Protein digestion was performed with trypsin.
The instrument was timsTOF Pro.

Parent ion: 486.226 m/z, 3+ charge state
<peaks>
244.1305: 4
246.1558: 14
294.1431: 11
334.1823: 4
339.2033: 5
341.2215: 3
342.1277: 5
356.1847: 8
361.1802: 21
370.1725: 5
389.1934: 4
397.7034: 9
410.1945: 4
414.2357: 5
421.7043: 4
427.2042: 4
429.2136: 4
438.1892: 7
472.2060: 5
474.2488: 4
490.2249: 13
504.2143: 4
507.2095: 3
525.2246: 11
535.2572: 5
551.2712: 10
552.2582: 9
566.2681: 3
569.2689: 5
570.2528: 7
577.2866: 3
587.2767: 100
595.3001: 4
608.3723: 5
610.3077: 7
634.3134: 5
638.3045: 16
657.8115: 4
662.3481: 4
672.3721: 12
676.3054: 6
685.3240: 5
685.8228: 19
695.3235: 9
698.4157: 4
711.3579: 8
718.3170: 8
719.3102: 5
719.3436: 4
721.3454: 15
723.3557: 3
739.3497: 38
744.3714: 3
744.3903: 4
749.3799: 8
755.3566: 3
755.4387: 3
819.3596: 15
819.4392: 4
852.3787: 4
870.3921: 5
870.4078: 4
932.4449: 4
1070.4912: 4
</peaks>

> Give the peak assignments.
y2 at 246.1558, y5++ at 294.1431, int(PED) at 342.1277, y3 at 361.1802, int(GGWH) at 438.1892, y4 at 490.2249, b5-H2O at 507.2095, b5 at 525.2246, y9++ at 535.2572, y5-H2O at 569.2689, y5-NH3 at 570.2528, y5 at 587.2767, a6 at 610.3077, b6 at 638.3045, y12-H2O++ at 676.3054, y12++ at 685.3240, a7 at 711.3579, y6 at 718.3170, b7-H2O at 721.3454, b7 at 739.3497, y7 at 819.3596, b8-H2O at 852.3787, b8 at 870.3921, y8 at 932.4449

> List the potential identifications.
SGGWHLTMPEDAR
Certainty: secure

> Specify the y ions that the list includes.
y2, y3, y4, y5, y6, y7, y8, y9 and y12.

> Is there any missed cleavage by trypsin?
Missed sites: 0.

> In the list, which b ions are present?
b5, b6, b7 and b8.

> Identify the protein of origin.
RagB/SusD family nutrient uptake outer membrane protein (FSA04_01035, A0A5C6K006), residues 458 to 470; it is shared, with other genes numbering 3.